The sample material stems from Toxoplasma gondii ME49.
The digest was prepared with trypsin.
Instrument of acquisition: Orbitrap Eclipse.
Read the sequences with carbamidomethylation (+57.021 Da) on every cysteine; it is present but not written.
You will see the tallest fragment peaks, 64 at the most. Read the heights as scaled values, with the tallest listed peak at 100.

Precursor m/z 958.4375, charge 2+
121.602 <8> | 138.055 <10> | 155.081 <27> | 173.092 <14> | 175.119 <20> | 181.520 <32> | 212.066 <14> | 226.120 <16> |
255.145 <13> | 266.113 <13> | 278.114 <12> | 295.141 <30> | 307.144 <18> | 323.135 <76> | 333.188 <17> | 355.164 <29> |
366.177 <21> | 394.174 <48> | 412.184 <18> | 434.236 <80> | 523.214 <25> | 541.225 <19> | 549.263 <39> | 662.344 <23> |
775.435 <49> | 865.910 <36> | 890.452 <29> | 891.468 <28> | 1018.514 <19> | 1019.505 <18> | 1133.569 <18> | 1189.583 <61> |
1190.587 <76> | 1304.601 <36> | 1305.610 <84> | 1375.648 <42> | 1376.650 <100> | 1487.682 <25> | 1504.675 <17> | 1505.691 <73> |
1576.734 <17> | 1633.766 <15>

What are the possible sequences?
EGPGAEADGNQDLLDTASR
Confidence in the match: 0.99

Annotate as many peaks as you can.
155.08 int. GP; 173.09 int. TA; 175.12 y1; 226.12 int. PGA; 266.11 b3-H2O; 323.14 b4-H2O; 333.19 y3; 394.17 b5-H2O; 412.18 b5; 434.24 y4; 523.21 b6-H2O; 541.23 b6; 549.26 y5; 662.34 y6; 775.44 y7; 890.45 y8; 1018.51 y9; 1189.58 y11; 1190.59 y11 13C; 1304.60 y12; 1375.65 y13; 1487.68 y14-NH3; 1504.68 y14

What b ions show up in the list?
b5 and b6.